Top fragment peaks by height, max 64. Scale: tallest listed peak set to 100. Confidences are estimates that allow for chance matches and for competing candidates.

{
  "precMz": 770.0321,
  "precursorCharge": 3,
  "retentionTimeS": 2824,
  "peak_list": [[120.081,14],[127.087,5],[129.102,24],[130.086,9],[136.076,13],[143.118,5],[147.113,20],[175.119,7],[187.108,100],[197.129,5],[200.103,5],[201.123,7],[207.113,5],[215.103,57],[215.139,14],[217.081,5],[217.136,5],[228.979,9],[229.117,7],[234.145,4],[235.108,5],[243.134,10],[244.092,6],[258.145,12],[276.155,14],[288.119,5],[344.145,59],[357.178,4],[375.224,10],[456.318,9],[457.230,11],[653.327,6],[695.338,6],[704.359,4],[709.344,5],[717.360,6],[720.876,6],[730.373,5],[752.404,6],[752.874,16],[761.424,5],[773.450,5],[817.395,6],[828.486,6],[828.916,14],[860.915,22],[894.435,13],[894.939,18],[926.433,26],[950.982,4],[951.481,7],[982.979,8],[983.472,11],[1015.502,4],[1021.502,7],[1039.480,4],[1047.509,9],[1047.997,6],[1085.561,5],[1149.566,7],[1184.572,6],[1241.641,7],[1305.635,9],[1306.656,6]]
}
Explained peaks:
147.113,y1 +K
276.155,y2 +E
375.224,y3 +V
773.450,y6 +REI
1149.566,y9 +NM[Oxidation]D
1305.635,y11 +GV
653.327,y11(2+)
717.360,y12(2+) +Q
752.874,y13(2+) +A
817.395,y14(2+) +E
860.915,y15(2+) +S
926.433,y16(2+) +M
982.979,y17(2+) +I
215.103,b2 +DV
344.145,b3 +E
457.230,b4 +I
129.102,y1-H2O
130.086,y1-NH3
258.145,y2-H2O
1085.561,y9-CH4SO
1241.641,y11-CH4SO
720.876,y13-CH4SO(2+)
828.916,y15-CH4SO(2+)
894.435,y16-CH4SO(2+)
950.982,y17-CH4SO(2+)
187.108,a2
200.103,int(AQ)
201.123,int(VE-CO)
215.139,int(EI-CO)
217.081,int(SE)
229.117,int(VE)
243.134,int(EI)
288.119,int(SEA)
894.939,y16-CH4SO(2+) 13C
951.481,y17-CH4SO(2+) 13C
983.472,y17(2+) 13C
Possible peptides:
#1 DVEIMSEAQGVNM[Oxidation]DREIVEK (prob. 0.99)
Mods: oxidation on M13; Molecular formula: C94H158N26O37S2; Calculated mass: 2307.0723 Da; Intensity explained: 76%; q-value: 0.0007; Precursor neutral mass: 2307.074 Da; Residues the ladder does not order: D1-V2, G10-V11, N12-D14, R15-I17

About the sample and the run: Digestion enzyme: trypsin. The measurements used Orbitrap Exploris 480 as the mass spectrometer and HCD for fragmentation.